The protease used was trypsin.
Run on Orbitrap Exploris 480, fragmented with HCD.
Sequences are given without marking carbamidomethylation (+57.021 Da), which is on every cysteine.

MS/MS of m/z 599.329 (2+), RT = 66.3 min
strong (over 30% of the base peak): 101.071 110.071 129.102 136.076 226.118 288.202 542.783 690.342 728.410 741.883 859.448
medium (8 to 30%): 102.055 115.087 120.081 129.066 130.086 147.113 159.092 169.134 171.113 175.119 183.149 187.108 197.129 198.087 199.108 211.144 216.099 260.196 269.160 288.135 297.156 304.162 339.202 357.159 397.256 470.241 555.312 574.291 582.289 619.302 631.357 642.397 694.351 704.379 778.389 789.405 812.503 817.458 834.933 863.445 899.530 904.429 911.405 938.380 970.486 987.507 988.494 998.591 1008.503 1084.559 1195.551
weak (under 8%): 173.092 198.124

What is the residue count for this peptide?
10 residues long.

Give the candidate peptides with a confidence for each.
LPQMPAYHLK - 99%

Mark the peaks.
imm. Q	101.07
imm. H	110.07
y1-H2O	129.10
y1-NH3	130.09
imm. Y	136.08
y1	147.11
a2	183.15
b2	211.14
y2	260.20
b3	339.20
int(PQM)	357.16
y3	397.26
b4	470.24
y9^2	542.78
y5	631.36
y6	728.41
y7	859.45
y8-NH3	970.49
y8	987.51
y9	1084.56
Likely interfering peptide: AGSVPRPEVDVASEDIR, charge 3, m/z 599.64; its peaks: b2 129.07, y1 175.12, b3 216.10, y2 288.20, y5 619.30, y6 690.34, y7 789.41, b10 1008.50